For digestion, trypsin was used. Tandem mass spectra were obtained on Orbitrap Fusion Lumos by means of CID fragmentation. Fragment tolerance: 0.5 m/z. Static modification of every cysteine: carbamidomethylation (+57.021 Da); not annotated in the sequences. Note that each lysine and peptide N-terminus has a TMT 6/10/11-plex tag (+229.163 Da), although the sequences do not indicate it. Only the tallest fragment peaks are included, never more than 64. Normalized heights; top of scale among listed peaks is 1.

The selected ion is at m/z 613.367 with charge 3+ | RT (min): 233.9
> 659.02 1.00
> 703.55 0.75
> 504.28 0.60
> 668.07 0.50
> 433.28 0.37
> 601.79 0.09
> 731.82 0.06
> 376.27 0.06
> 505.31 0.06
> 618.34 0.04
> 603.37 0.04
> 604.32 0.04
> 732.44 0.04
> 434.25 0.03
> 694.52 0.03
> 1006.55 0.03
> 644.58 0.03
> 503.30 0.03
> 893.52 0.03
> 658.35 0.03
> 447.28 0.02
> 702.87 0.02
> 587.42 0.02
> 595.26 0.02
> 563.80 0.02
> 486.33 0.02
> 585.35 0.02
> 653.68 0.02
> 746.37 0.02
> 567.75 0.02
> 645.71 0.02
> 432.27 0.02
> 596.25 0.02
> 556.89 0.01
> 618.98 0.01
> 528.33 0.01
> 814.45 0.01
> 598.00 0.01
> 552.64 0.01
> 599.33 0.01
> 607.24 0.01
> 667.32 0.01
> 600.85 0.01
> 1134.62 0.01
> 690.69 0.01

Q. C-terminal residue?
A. That is lysine (K).

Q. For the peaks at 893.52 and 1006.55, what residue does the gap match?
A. With a residue mass of 113.08, leucine or isoleucine (L/I) matches the gap of 113.03.

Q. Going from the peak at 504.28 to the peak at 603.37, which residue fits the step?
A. Subtraction gives 99.09, which matches the residue mass of valine (V) (99.07).

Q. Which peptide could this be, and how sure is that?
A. AFALNFLQTVAGK [secure, 99%]

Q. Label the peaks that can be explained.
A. y1+ = 376.27, y2+ = 433.28, y2+ isotope = 434.25, b6++ = 447.28, y3+ = 504.28, y3+ isotope = 505.31, y4+ = 603.37, b9++ = 618.34, b10-H2O++ = 659.02, b10++ = 668.07, b11-H2O++ = 694.52, b11++ = 703.55, b12++ = 731.82, b6+ = 893.52, b7+ = 1006.55, b8+ = 1134.62

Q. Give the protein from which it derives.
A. Microsomal triglyceride transfer protein large subunit (Mttp, D4A1W8), residues 237 to 249.

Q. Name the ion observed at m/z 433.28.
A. That's y2+ at m/z 433.28, in other words the last 2 residues (GK), charge 1+.

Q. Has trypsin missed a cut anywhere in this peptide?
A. No site was missed.

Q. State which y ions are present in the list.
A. y1, y2, y3 and y4.